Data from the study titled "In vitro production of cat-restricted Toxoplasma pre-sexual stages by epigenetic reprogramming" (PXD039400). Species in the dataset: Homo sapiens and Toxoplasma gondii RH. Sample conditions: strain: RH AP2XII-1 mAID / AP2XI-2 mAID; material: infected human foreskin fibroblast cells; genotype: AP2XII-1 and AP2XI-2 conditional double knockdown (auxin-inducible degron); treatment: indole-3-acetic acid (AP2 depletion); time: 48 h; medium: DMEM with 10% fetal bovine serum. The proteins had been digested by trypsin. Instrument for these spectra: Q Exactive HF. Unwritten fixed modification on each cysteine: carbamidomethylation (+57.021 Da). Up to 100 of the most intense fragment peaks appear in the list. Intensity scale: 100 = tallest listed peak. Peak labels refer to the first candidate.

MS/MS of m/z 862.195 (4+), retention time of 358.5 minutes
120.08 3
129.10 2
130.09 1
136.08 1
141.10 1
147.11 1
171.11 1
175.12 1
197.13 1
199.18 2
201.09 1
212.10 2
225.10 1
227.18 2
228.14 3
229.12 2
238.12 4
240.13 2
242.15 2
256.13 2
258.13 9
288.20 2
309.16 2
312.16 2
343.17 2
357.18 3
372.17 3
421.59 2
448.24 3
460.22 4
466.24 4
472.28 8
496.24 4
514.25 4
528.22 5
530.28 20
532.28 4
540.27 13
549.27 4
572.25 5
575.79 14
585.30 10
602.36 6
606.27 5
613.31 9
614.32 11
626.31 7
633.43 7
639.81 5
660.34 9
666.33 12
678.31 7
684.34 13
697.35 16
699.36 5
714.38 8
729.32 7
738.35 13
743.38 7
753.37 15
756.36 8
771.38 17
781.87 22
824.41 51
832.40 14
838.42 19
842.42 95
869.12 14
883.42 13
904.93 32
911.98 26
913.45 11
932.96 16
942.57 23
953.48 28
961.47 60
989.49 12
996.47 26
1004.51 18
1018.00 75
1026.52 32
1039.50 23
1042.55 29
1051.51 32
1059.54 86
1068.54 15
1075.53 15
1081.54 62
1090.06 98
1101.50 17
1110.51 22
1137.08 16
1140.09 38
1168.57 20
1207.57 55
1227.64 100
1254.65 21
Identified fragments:
- Imm-F, 120.08
- y1-H2O, 129.10
- y1-NH3, 130.09
- y1, 147.11
- internal-AV, 171.11
- internal-PV, 197.13
- internal-LL-CO, 199.18
- internal-SH, 225.10
- internal-LL, 227.18
- internal-VQ, 228.14
- internal-VE, 229.12
- internal-SAP-H2O, 238.12
- internal-APA, 240.13
- b2, 242.15
- internal-SAP, 256.13
- b3-NH3, 312.16
- internal-SHF, 372.17
- b4-H2O, 448.24
- internal-PTFN, 460.22
- b4, 466.24
- y4, 472.28
- y9 2+, 530.28
- b11-H2O 2+, 540.27
- b11 2+, 549.27
- b12-H2O 2+, 575.79
- b5, 613.31
- y11 2+, 614.32
- b6-H2O, 666.33
- b6, 684.34
- y6-NH3, 697.35
- y6, 714.38
- b7-H2O, 753.37
- b7, 771.38
- b8-H2O, 824.41
- b8, 842.42
- b17 2+, 904.93
- b18 2+, 961.47
- b19 2+, 1018.00
- y9, 1059.54
- y19-NH3 2+, 1081.54
- y19 2+, 1090.06
- b12, 1168.57
- y11, 1227.64
Suggested sequence: LQSHFASAPGTAVQEVFLLLAPAPTFNQPVEK, carrying a calcium ion in place of two protons (+37.947 Da) at an undetermined site (confidence 90%)
Source protein: Dense granule protein GRA12 (BN1205_082410, B9QDT9); Location: 194-225